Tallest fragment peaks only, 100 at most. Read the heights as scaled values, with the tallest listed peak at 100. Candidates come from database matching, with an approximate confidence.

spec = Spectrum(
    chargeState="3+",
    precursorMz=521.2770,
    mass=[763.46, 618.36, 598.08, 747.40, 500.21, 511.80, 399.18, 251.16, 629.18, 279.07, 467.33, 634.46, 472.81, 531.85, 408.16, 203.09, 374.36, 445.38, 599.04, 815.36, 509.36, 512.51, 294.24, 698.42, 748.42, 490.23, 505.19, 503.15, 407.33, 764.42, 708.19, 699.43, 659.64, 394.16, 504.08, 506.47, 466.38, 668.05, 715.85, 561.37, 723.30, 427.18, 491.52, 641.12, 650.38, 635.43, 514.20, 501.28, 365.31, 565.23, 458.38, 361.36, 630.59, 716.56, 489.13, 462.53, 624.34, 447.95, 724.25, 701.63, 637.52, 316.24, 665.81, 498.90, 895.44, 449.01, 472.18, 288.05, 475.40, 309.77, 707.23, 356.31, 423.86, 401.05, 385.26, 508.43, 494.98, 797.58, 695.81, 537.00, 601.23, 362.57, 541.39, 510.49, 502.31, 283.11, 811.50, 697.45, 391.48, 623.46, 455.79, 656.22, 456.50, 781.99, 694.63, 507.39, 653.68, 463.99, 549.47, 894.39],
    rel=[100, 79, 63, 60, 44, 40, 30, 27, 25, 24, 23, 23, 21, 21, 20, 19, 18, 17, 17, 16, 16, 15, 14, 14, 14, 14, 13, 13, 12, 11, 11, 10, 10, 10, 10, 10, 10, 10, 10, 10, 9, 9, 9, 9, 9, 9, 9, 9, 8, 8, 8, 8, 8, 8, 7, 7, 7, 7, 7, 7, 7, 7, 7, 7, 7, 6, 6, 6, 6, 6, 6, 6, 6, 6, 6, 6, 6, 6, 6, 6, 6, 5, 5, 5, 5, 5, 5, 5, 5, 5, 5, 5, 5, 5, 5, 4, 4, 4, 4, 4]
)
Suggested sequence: VGMLVESVEGAETIK
Reliability: 99%
Chemical formula: C67H116N16O24S; Calculated mass: 1560.8069 Da; Error: +1.4 ppm; Explained intensity: 30%; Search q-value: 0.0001; Measured neutral mass: 1560.809 Da
Fragment matches:
288.05 → b3
374.36 → y7(2+)
401.05 → b4
408.16 → b8(2+)
423.86 → y8(2+)
467.33 → y9(2+)
472.81 → b9(2+)
490.23 → y4
500.21 → b5
531.85 → y10(2+)
561.37 → y5
618.36 → y6
629.18 → b6
708.19 → b14(2+)
747.40 → y7
748.42 → y7 isotope
815.36 → b8

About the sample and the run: Species in the dataset: Bathymodiolus thermophilus and Bathymodiolus azoricus. Sample details: material: gill tissue. Protease for the digest: trypsin. The fragment scans are low resolution (about ±0.5 m/z).